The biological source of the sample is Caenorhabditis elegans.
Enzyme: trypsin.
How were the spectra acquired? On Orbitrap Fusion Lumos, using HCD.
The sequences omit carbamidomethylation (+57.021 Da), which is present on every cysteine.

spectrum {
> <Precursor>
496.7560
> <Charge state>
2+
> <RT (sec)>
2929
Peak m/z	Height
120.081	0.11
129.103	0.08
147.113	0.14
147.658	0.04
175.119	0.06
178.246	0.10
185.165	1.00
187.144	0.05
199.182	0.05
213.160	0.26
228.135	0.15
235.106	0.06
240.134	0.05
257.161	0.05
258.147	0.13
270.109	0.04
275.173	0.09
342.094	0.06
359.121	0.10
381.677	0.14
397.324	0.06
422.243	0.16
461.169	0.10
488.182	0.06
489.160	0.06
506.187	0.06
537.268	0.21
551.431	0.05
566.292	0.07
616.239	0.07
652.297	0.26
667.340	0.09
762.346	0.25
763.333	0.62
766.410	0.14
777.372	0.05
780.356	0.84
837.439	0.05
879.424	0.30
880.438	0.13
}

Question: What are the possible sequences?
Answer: LVQDDFQK
Conf.: 99%

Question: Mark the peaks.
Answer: 185.165 is a2+; 780.356 is y6+; 763.333 is y6-NH3+; 879.424 is y7+; 213.160 is b2+; 652.297 is y5+; 762.346 is y6-H2O+; 537.268 is y4+; 422.243 is y3+; 228.135 is int VQ; 147.113 is y1+; 381.677 is y6-H2O++; 258.147 is y2-NH3+; 120.081 is imm. F; 359.121 is int QDD; 275.173 is y2+; 129.103 is y1-H2O+; 506.187 is int QDDF; 257.161 is y2-H2O+

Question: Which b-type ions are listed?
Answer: b2.

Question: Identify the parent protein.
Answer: Transmembrane protein 120 homolog (tmem-120, O76687), residues 12 to 19.